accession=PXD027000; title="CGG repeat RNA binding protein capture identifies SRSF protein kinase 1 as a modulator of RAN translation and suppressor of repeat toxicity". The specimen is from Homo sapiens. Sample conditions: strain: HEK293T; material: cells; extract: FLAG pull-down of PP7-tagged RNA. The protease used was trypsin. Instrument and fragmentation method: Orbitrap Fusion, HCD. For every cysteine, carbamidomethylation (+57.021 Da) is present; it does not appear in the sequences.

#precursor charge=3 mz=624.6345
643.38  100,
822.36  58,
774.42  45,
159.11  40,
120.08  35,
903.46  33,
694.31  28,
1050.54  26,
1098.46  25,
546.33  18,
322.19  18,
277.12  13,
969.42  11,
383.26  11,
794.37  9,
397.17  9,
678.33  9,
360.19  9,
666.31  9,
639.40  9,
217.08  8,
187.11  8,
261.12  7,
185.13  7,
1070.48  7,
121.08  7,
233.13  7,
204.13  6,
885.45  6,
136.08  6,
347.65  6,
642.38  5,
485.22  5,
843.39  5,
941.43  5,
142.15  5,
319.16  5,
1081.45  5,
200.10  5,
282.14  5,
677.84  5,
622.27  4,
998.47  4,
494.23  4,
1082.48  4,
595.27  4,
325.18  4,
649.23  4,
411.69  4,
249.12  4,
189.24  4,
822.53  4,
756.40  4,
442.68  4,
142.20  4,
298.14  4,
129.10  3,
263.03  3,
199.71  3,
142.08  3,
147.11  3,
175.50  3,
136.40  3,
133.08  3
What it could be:
- DR[Label:13C(6)15N(4)]DPEAQFEMPYVVR[Label:13C(6)15N(4)] (high, 99%)
Modified residues: a heavy SILAC label on R2 and a heavy SILAC label on R15
Calculated mass: 1870.8787 Da
Mass error: +1.6 ppm
Cleavages seen: 11 of 14
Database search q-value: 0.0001
Protein match: Protein arginine N-methyltransferase 5 (PRMT5, O14744)
Organism: Homo sapiens
Residues whose order the peaks leave open: D1-R2, E5-A6
Peaks accounted for:
F immonium 120.08
Y immonium 136.08
y_1+ 185.13
AQ internal 200.10
PY-CO internal 233.13
FE-CO internal 249.12
PY internal 261.12
FE internal 277.12
b_2+ 282.14
PEA internal 298.14
y_5++ 322.19
b_6++ 347.65
PYV internal 360.19
y_3+ 383.26
b_3+ 397.17
b_7++ 411.69
b_8++ 485.22
b_4+ 494.23
y_4+ 546.33
y_5+ 643.38
a_6+ 666.31
b_6+ 694.31
y_6+ 774.42
a_7+ 794.37
b_7+ 822.36
y_7-H2O+ 885.45
y_7+ 903.46
b_8+ 969.42
y_8+ 1050.54
a_9+ 1070.48
b_9-NH3+ 1081.45
b_9+ 1098.46